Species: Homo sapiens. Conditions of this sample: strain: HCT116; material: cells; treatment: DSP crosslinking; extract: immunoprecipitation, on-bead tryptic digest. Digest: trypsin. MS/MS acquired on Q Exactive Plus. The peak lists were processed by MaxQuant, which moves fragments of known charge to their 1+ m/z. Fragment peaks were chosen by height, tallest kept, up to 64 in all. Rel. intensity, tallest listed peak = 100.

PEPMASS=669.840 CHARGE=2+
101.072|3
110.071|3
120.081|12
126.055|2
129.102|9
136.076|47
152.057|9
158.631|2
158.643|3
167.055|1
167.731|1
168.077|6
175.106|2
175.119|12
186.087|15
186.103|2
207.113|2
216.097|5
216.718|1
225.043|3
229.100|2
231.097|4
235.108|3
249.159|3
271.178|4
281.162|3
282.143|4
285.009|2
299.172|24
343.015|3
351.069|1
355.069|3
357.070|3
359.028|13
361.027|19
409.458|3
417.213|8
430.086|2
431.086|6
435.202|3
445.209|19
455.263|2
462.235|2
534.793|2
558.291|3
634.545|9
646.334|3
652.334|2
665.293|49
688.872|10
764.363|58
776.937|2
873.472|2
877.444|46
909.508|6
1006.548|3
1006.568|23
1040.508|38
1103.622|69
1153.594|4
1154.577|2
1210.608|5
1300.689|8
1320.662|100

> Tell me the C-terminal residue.
Arginine, symbol R.

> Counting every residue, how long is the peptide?
Number of residues: 11.

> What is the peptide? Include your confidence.
QGLYLVTEMER
Match confidence: very high, 99%

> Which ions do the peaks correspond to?
764.363 (y6+), 665.293 (y5+), 136.076 (immonium Y), 877.444 (y7+), 1040.508 (y8+), 299.172 (b3+), 445.209 (b4-NH3+), 186.087 (b2+), 175.119 (y1+), 168.077 (b2-H2O+), 1210.608 (y10+), 231.097 (int TE), 1153.594 (y9+), 271.178 (a3+), 282.143 (b3-NH3+), 435.202 (y3+), 101.072 (a1+), 558.291 (b5-NH3+), 281.162 (b3-H2O+), 462.235 (b4+)

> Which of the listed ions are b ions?
b2, b3 and b4.

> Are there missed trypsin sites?
None were missed.